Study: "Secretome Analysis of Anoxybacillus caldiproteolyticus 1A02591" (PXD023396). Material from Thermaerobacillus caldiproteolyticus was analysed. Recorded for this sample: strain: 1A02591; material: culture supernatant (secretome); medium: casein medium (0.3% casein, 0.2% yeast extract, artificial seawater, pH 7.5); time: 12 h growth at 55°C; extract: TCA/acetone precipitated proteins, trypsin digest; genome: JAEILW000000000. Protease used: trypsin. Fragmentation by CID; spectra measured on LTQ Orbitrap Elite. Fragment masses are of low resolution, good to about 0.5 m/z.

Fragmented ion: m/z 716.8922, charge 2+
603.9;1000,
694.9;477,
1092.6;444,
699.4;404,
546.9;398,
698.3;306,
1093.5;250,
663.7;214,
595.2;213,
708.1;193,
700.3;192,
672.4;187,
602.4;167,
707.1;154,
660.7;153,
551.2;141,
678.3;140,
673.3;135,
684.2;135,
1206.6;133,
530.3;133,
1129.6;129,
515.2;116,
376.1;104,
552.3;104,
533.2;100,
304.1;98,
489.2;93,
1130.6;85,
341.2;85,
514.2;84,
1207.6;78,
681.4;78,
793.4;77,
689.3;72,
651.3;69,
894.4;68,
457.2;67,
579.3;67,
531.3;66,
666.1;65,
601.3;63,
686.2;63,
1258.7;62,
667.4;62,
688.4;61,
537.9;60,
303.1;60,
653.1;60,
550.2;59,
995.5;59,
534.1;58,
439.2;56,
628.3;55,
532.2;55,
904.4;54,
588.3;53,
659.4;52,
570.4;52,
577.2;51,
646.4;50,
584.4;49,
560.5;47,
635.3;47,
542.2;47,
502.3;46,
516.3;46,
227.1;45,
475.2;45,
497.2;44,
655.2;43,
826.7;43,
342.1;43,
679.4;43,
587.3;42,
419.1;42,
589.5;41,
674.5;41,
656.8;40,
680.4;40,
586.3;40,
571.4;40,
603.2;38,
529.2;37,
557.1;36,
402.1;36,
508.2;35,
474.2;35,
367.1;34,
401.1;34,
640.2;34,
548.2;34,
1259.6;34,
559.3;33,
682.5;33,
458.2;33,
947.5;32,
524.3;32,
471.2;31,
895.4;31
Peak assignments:
303.1: y2
579.3: y4
678.3: y5
793.4: y6
894.4: y7
995.5: y8
1092.6: y9
546.9: y9 2+
1206.6: y10
603.9: y10 2+
660.7: y11 2+
227.1: b2
341.2: b3
1258.7: b11
489.2: y8-H2O 2+
708.1: precursor-H2O 2+
679.4: y5 13C
895.4: y7 13C
1093.5: y9 13C
1207.6: y10 13C
1259.6: b11 13C
Putative peptide: IINPTTDVFEKR (confidence 99%)
Chemical formula: C64H105N17O20; Error: -1.6 ppm; Explained intensity: 35%; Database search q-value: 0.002; Protein match: O-succinylhomoserine sulfhydrylase (HNR31_001906, A0A7V9Z6W7); Protein positions: 61-72; Measured neutral mass: 1431.770 Da; Residues whose order the peaks leave open: F9-E10